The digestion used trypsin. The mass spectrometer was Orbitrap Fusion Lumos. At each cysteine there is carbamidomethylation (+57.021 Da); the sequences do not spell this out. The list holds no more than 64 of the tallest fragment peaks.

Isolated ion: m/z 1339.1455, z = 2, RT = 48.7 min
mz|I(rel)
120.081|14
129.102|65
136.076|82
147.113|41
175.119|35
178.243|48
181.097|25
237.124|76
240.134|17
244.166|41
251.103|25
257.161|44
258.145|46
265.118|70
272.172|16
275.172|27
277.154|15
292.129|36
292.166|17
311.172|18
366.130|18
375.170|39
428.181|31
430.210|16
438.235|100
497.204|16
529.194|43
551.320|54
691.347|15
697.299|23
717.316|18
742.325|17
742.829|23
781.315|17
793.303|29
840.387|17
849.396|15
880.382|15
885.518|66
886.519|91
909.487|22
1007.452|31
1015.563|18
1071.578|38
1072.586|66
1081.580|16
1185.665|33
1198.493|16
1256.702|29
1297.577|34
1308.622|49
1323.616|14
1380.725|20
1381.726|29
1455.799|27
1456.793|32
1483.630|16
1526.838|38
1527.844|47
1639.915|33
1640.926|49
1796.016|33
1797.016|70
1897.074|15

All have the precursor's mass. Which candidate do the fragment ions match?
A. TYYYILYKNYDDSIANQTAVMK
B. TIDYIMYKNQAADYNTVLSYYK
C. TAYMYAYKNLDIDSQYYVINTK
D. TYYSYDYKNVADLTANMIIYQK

TYYSYDYKNVADLTANMIIYQK, candidate D.

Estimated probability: 99%
What each peak is:
y1-H2O+ 129.102
Y immonium 136.076
y1+ 147.113
a2+ 237.124
y2-H2O+ 257.161
y2-NH3+ 258.145
b2+ 265.118
y2+ 275.172
internal-SYD 366.130
b3+ 428.181
internal-ANMI 430.210
y3+ 438.235
b4-H2O+ 497.204
internal-YSYD 529.194
y4+ 551.320
b12++ 742.325
b12++ M+1 742.829
b6+ 793.303
b14-H2O++ 840.387
b14++ 849.396
y7+ 909.487
b17++ 1007.452
y9+ 1081.580
b9+ 1198.493
b10+ 1297.577
y12+ 1380.725
y12+ M+1 1381.726
b12+ 1483.630